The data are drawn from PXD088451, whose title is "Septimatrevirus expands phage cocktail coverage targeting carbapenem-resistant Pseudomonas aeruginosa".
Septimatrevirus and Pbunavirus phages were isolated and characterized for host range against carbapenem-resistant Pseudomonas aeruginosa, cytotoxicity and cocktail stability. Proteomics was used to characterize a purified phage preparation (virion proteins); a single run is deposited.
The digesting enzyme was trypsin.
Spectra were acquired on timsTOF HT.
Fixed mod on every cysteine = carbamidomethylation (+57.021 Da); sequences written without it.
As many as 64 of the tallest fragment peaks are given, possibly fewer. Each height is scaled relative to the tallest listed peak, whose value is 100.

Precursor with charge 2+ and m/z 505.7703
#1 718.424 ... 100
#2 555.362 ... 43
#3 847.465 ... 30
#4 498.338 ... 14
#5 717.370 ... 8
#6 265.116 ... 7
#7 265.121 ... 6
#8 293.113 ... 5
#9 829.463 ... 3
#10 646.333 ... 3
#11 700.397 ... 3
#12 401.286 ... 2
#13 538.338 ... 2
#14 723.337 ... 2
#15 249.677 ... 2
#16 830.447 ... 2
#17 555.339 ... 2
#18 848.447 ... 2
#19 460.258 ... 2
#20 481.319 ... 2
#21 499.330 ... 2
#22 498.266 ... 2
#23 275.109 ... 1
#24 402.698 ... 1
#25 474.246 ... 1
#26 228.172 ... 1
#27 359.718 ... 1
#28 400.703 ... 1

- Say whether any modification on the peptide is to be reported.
  None to report.

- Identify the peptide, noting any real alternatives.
  YEYGPILR, 99%

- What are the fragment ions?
  718.424 -> y_6, 555.362 -> y_5, 847.465 -> y_7, 498.338 -> y_4, 265.121 -> a_2, 293.113 -> b_2, 829.463 -> y_7-H2O, 401.286 -> y_3, 538.338 -> y_5-NH3, 723.337 -> b_6, 249.677 -> y_4^2, 830.447 -> y_7-NH3, 481.319 -> y_4-NH3, 359.718 -> y_6^2

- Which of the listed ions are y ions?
  y3, y4, y5, y6 and y7.